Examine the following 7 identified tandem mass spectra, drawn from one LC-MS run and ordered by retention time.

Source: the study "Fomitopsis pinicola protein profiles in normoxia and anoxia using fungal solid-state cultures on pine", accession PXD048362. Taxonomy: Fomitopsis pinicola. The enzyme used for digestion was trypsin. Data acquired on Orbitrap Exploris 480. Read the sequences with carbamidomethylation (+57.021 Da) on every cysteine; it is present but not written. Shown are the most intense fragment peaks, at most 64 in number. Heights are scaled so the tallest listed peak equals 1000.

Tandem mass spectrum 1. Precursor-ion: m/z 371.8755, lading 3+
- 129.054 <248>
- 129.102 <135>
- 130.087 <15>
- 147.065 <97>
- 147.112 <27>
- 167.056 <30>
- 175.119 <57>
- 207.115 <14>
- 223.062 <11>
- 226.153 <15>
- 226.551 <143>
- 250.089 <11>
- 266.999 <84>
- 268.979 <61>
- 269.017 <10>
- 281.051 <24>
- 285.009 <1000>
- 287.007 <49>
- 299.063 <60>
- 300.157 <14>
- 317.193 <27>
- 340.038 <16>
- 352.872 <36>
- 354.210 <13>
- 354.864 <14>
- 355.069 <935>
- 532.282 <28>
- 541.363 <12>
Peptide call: KKNPNSQAAR - 0.90
Explained intensity: 8%
Matched peaks:
- 129.054 <248> n/a
- 129.102 <135> b2^2
- 130.087 <15> n/a
- 147.065 <97> n/a
- 147.112 <27> n/a
- 167.056 <30> n/a
- 175.119 <57> y1
- 207.115 <14> n/a
- 223.062 <11> n/a
- 226.153 <15> n/a
- 226.551 <143> n/a
- 250.089 <11> n/a
- 266.999 <84> n/a
- 268.979 <61> n/a
- 269.017 <10> n/a
- 281.051 <24> n/a
- 285.009 <1000> n/a
- 287.007 <49> n/a
- 299.063 <60> n/a
- 300.157 <14> n/a
- 317.193 <27> y3
- 340.038 <16> n/a
- 352.872 <36> n/a
- 354.210 <13> b3-NH3
- 354.864 <14> n/a
- 355.069 <935> n/a
- 532.282 <28> y5
- 541.363 <12> n/a

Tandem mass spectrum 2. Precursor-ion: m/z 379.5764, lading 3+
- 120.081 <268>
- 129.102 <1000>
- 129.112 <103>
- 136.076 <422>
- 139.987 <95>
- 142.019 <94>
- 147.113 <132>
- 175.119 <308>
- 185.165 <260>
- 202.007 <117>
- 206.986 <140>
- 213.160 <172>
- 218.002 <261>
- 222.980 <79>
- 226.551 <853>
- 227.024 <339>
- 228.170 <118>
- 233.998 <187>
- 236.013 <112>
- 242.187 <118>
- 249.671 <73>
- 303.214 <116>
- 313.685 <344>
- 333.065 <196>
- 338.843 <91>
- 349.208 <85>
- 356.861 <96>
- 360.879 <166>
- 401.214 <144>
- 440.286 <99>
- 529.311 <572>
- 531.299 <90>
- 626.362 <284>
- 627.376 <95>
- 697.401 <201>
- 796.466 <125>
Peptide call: VKIVAPPERK - 0.99
Explained intensity: 39%
Matched peaks:
- 120.081 <268> n/a
- 129.102 <1000> y1-H2O
- 129.112 <103> imm R
- 136.076 <422> n/a
- 139.987 <95> n/a
- 142.019 <94> n/a
- 147.113 <132> y1
- 175.119 <308> n/a
- 185.165 <260> n/a
- 202.007 <117> n/a
- 206.986 <140> n/a
- 213.160 <172> n/a
- 218.002 <261> n/a
- 222.980 <79> n/a
- 226.551 <853> n/a
- 227.024 <339> n/a
- 228.170 <118> b2
- 233.998 <187> n/a
- 236.013 <112> n/a
- 242.187 <118> n/a
- 249.671 <73> n/a
- 303.214 <116> y2
- 313.685 <344> y5^2
- 333.065 <196> n/a
- 338.843 <91> n/a
- 349.208 <85> y6^2
- 356.861 <96> n/a
- 360.879 <166> n/a
- 401.214 <144> n/a
- 440.286 <99> n/a
- 529.311 <572> y4
- 531.299 <90> n/a
- 626.362 <284> y5
- 627.376 <95> n/a
- 697.401 <201> y6
- 796.466 <125> y7

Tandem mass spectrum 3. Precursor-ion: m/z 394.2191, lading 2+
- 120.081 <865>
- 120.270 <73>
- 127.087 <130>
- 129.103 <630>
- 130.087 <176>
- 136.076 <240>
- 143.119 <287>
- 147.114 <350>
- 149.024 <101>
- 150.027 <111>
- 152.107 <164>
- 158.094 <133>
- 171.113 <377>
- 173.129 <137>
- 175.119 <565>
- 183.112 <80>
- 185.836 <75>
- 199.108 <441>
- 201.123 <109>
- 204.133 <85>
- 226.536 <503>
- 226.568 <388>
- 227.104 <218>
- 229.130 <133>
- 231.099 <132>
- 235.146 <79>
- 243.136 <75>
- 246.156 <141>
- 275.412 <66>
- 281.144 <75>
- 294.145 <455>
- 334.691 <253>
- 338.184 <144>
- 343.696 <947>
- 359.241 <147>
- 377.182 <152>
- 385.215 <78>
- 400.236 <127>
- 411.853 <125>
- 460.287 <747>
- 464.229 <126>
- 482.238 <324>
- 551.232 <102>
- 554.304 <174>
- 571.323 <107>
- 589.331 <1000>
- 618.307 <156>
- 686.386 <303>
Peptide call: TPETLAR - 0.99
Explained intensity: 46%
Matched peaks:
- 120.081 <865> n/a
- 120.270 <73> n/a
- 127.087 <130> n/a
- 129.103 <630> n/a
- 130.087 <176> n/a
- 136.076 <240> n/a
- 143.119 <287> n/a
- 147.114 <350> n/a
- 149.024 <101> n/a
- 150.027 <111> n/a
- 152.107 <164> n/a
- 158.094 <133> y1-NH3
- 171.113 <377> a2
- 173.129 <137> n/a
- 175.119 <565> y1
- 183.112 <80> n/a
- 185.836 <75> n/a
- 199.108 <441> b2
- 201.123 <109> n/a
- 204.133 <85> n/a
- 226.536 <503> n/a
- 226.568 <388> n/a
- 227.104 <218> int(PE)
- 229.130 <133> y2-NH3
- 231.099 <132> int(ET)
- 235.146 <79> n/a
- 243.136 <75> n/a
- 246.156 <141> y2
- 275.412 <66> n/a
- 281.144 <75> n/a
- 294.145 <455> n/a
- 334.691 <253> y6-H2O^2
- 338.184 <144> n/a
- 343.696 <947> y6^2
- 359.241 <147> y3
- 377.182 <152> n/a
- 385.215 <78> precursor-H2O^2
- 400.236 <127> n/a
- 411.853 <125> n/a
- 460.287 <747> y4
- 464.229 <126> n/a
- 482.238 <324> n/a
- 551.232 <102> n/a
- 554.304 <174> n/a
- 571.323 <107> y5-H2O
- 589.331 <1000> y5
- 618.307 <156> n/a
- 686.386 <303> y6

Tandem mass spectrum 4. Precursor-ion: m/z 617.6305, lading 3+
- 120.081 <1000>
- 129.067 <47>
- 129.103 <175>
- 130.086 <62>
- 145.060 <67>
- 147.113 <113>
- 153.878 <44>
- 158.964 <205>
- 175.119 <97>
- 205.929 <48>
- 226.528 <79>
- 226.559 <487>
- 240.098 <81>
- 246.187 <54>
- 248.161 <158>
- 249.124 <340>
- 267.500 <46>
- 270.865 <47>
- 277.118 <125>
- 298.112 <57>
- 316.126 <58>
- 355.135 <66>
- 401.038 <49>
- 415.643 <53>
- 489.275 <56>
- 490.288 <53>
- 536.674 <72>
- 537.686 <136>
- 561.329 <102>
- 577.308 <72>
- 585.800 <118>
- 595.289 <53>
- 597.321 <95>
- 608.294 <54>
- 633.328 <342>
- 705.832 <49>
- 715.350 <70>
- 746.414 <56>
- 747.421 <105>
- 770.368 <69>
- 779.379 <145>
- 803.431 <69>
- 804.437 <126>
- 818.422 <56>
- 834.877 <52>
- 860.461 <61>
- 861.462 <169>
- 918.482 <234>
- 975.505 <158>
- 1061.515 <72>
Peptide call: FEQQEKENEQAELTK - 0.99
Explained intensity: 40%
Matched peaks:
- 120.081 <1000> imm F
- 129.067 <47> n/a
- 129.103 <175> y1-H2O
- 130.086 <62> y1-NH3
- 145.060 <67> n/a
- 147.113 <113> y1
- 153.878 <44> n/a
- 158.964 <205> n/a
- 175.119 <97> n/a
- 205.929 <48> n/a
- 226.528 <79> n/a
- 226.559 <487> n/a
- 240.098 <81> n/a
- 246.187 <54> n/a
- 248.161 <158> y2
- 249.124 <340> a2
- 267.500 <46> n/a
- 270.865 <47> n/a
- 277.118 <125> b2
- 298.112 <57> n/a
- 316.126 <58> n/a
- 355.135 <66> n/a
- 401.038 <49> n/a
- 415.643 <53> n/a
- 489.275 <56> n/a
- 490.288 <53> y4
- 536.674 <72> n/a
- 537.686 <136> n/a
- 561.329 <102> y5
- 577.308 <72> n/a
- 585.800 <118> n/a
- 595.289 <53> n/a
- 597.321 <95> n/a
- 608.294 <54> n/a
- 633.328 <342> n/a
- 705.832 <49> n/a
- 715.350 <70> y12-NH3^2
- 746.414 <56> n/a
- 747.421 <105> n/a
- 770.368 <69> n/a
- 779.379 <145> y13-NH3^2
- 803.431 <69> n/a
- 804.437 <126> n/a
- 818.422 <56> y7
- 834.877 <52> n/a
- 860.461 <61> n/a
- 861.462 <169> n/a
- 918.482 <234> n/a
- 975.505 <158> n/a
- 1061.515 <72> y9

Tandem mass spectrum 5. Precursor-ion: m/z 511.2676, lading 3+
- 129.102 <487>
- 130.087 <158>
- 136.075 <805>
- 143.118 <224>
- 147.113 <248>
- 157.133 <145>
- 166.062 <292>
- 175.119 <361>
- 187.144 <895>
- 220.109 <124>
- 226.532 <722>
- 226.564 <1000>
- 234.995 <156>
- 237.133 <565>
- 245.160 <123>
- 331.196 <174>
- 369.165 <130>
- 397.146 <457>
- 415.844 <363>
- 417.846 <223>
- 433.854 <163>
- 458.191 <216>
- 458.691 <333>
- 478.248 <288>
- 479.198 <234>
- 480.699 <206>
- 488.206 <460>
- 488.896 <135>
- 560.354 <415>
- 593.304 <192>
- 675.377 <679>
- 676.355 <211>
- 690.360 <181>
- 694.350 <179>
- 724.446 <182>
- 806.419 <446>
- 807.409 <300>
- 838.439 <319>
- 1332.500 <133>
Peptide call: VHIDQTYDASVKR - 0.99
Explained intensity: 28%
Matched peaks:
- 129.102 <487> n/a
- 130.087 <158> n/a
- 136.075 <805> imm Y
- 143.118 <224> n/a
- 147.113 <248> n/a
- 157.133 <145> n/a
- 166.062 <292> n/a
- 175.119 <361> y1
- 187.144 <895> n/a
- 220.109 <124> n/a
- 226.532 <722> n/a
- 226.564 <1000> n/a
- 234.995 <156> n/a
- 237.133 <565> b2
- 245.160 <123> y4^2
- 331.196 <174> n/a
- 369.165 <130> n/a
- 397.146 <457> n/a
- 415.844 <363> n/a
- 417.846 <223> n/a
- 433.854 <163> n/a
- 458.191 <216> n/a
- 458.691 <333> n/a
- 478.248 <288> n/a
- 479.198 <234> n/a
- 480.699 <206> n/a
- 488.206 <460> n/a
- 488.896 <135> n/a
- 560.354 <415> y5
- 593.304 <192> b5
- 675.377 <679> y6
- 676.355 <211> n/a
- 690.360 <181> n/a
- 694.350 <179> b6
- 724.446 <182> n/a
- 806.419 <446> n/a
- 807.409 <300> n/a
- 838.439 <319> y7
- 1332.500 <133> n/a

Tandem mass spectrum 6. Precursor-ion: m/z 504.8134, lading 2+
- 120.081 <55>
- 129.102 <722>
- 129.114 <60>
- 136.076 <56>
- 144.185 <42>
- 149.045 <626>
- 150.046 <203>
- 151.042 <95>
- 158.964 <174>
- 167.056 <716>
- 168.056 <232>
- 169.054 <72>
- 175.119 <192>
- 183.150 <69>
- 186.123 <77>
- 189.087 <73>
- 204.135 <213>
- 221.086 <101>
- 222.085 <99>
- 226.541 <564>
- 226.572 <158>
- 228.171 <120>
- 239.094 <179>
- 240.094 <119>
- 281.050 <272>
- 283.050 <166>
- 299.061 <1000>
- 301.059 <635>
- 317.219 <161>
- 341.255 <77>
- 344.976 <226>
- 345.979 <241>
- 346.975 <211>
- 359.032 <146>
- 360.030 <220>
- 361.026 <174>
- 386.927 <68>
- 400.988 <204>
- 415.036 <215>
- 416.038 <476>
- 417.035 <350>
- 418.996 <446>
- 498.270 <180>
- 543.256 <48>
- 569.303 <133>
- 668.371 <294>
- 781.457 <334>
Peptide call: VKIVAPPER - 0.90
Explained intensity: 12%
Matched peaks:
- 120.081 <55> n/a
- 129.102 <722> n/a
- 129.114 <60> imm R
- 136.076 <56> n/a
- 144.185 <42> n/a
- 149.045 <626> n/a
- 150.046 <203> n/a
- 151.042 <95> n/a
- 158.964 <174> n/a
- 167.056 <716> n/a
- 168.056 <232> n/a
- 169.054 <72> n/a
- 175.119 <192> y1
- 183.150 <69> n/a
- 186.123 <77> n/a
- 189.087 <73> n/a
- 204.135 <213> n/a
- 221.086 <101> n/a
- 222.085 <99> n/a
- 226.541 <564> n/a
- 226.572 <158> n/a
- 228.171 <120> b2
- 239.094 <179> n/a
- 240.094 <119> n/a
- 281.050 <272> n/a
- 283.050 <166> n/a
- 299.061 <1000> n/a
- 301.059 <635> n/a
- 317.219 <161> n/a
- 341.255 <77> b3
- 344.976 <226> n/a
- 345.979 <241> n/a
- 346.975 <211> n/a
- 359.032 <146> n/a
- 360.030 <220> n/a
- 361.026 <174> n/a
- 386.927 <68> n/a
- 400.988 <204> n/a
- 415.036 <215> n/a
- 416.038 <476> n/a
- 417.035 <350> n/a
- 418.996 <446> n/a
- 498.270 <180> y4
- 543.256 <48> n/a
- 569.303 <133> y5
- 668.371 <294> y6
- 781.457 <334> y7

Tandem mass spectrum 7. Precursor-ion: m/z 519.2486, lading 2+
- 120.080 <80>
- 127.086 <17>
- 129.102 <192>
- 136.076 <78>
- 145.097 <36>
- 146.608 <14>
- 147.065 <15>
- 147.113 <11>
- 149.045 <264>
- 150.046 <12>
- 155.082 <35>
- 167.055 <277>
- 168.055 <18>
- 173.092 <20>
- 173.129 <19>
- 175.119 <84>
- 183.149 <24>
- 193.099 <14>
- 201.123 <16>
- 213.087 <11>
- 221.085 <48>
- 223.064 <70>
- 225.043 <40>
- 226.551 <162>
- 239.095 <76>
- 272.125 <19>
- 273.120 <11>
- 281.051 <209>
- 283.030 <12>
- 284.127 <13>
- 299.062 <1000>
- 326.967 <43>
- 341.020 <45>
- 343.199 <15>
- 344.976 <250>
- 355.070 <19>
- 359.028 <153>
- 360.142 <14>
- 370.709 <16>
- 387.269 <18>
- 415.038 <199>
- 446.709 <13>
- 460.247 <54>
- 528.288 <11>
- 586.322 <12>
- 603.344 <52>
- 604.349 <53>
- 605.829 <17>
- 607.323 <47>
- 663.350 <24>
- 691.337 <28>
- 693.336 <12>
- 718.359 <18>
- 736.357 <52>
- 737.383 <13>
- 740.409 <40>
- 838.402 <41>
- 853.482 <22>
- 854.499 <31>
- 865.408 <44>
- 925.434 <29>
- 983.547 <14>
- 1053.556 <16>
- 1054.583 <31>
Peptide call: ATEEFGLDR - 0.90
Explained intensity: 11%
Protein: FAD/NAD-binding domain-containing protein (FOMPIDRAFT_153448, S8E134)
Matched peaks:
- 120.080 <80> imm F
- 127.086 <17> n/a
- 129.102 <192> n/a
- 136.076 <78> n/a
- 145.097 <36> a2
- 146.608 <14> n/a
- 147.065 <15> n/a
- 147.113 <11> n/a
- 149.045 <264> n/a
- 150.046 <12> n/a
- 155.082 <35> b2-H2O
- 167.055 <277> n/a
- 168.055 <18> n/a
- 173.092 <20> b2
- 173.129 <19> n/a
- 175.119 <84> y1
- 183.149 <24> n/a
- 193.099 <14> n/a
- 201.123 <16> n/a
- 213.087 <11> n/a
- 221.085 <48> n/a
- 223.064 <70> n/a
- 225.043 <40> n/a
- 226.551 <162> n/a
- 239.095 <76> n/a
- 272.125 <19> n/a
- 273.120 <11> y2-NH3
- 281.051 <209> n/a
- 283.030 <12> n/a
- 284.127 <13> b3-H2O
- 299.062 <1000> n/a
- 326.967 <43> n/a
- 341.020 <45> n/a
- 343.199 <15> n/a
- 344.976 <250> n/a
- 355.070 <19> n/a
- 359.028 <153> n/a
- 360.142 <14> n/a
- 370.709 <16> n/a
- 387.269 <18> n/a
- 415.038 <199> n/a
- 446.709 <13> n/a
- 460.247 <54> y4
- 528.288 <11> n/a
- 586.322 <12> n/a
- 603.344 <52> n/a
- 604.349 <53> n/a
- 605.829 <17> n/a
- 607.323 <47> y5
- 663.350 <24> n/a
- 691.337 <28> n/a
- 693.336 <12> n/a
- 718.359 <18> y6-H2O
- 736.357 <52> y6
- 737.383 <13> n/a
- 740.409 <40> n/a
- 838.402 <41> n/a
- 853.482 <22> n/a
- 854.499 <31> n/a
- 865.408 <44> y7
- 925.434 <29> n/a
- 983.547 <14> n/a
- 1053.556 <16> n/a
- 1054.583 <31> n/a